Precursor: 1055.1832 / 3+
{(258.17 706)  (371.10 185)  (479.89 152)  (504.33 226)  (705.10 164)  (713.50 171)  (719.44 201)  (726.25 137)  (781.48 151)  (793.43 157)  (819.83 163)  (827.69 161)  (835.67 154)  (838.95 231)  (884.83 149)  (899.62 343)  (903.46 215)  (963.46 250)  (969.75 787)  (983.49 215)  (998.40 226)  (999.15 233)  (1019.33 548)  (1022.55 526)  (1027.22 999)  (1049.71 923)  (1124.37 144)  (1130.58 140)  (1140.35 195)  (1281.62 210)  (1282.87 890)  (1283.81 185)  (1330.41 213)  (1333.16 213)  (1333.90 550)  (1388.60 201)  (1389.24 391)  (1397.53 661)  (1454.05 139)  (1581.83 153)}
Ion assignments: 504.33 y4, 713.50 y12^2+, 835.67 y14^2+, 899.62 y15^2+, 1124.37 y19^2+, 1282.87 y22^2+, 1333.16 y23^2+, 1397.53 y24^2+, 1454.05 y25^2+, 969.75 y25^3+, 258.17 b3, 371.10 b4, 998.40 b18^2+, 1330.41 b24^2+
Peptide call: TGVIQTSTEQSFSKEDQKGQEHTIDELK, probability 0.90
Chemical formula: C133H215N37O52; Theoretical neutral mass: 3162.5317 Da; Error: -1.2 ppm; Explained intensity: 40%; Bond coverage: 10 of 27; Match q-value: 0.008; Source protein: Microtubule-associated protein 2 (Map2, P20357); Position in protein: 466-493; Organism: Mus musculus; Neutral mass: 3162.528 Da

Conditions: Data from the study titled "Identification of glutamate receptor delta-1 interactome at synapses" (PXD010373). Taxonomy: Mus musculus. Experimental condition: strain: Swiss; material: brain synaptic membrane fraction; time: postnatal day 15; extract: immunoprecipitation, on-bead tryptic digest. The protease used was trypsin. Precursors were fragmented using HCD; instrument: Orbitrap Fusion Lumos. Fragment tolerance: 0.5 m/z.